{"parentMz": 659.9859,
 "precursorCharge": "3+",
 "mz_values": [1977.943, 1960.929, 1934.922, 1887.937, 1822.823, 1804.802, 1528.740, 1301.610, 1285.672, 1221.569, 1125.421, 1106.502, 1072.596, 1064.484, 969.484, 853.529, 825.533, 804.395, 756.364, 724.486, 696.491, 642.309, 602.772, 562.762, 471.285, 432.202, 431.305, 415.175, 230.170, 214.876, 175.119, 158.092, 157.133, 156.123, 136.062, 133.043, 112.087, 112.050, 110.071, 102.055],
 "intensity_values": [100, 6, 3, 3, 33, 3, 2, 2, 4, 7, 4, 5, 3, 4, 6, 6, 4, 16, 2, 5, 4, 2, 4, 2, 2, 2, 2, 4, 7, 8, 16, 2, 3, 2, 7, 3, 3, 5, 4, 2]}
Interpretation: (+229.16)-K(+229.16)HESC(+57.02)GQC(+57.02)TPC(+57.02)R
Confidence: moderate, 80%
Precursor neutral mass: 1976.936 Da
Assigned peaks: 175.119 (y1+); 432.202 (y3+); 1125.421 (y9+); 724.486 (b2+); 853.529 (b3+); 1285.672 (b7+); 158.092 (y1-NH3+); 415.175 (y3-NH3+); 1528.740 (b9-H2O+); 696.491 (a2+); 825.533 (a3+); 1977.943 (precursor+); 102.055 (imm(E)); 110.071 (imm(H)); 112.087 (imm(R-NH3)); 133.043 (imm(C(cam))); 230.170 (cleaved tag)

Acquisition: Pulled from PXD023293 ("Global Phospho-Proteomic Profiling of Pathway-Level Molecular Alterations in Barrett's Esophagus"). Sample: Homo sapiens. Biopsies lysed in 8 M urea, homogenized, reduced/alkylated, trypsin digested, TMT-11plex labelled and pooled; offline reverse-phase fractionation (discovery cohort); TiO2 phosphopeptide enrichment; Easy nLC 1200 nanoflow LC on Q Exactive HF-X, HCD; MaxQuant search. The sample: material: esophageal biopsy; multiplexed: Barrett's esophagus, paired adjacent normal and non-Barrett's control biopsies. The proteins had been digested by trypsin. Data acquired on Q Exactive HF-X. The peak lists were processed by MaxQuant, which moves fragments of known charge to their 1+ m/z.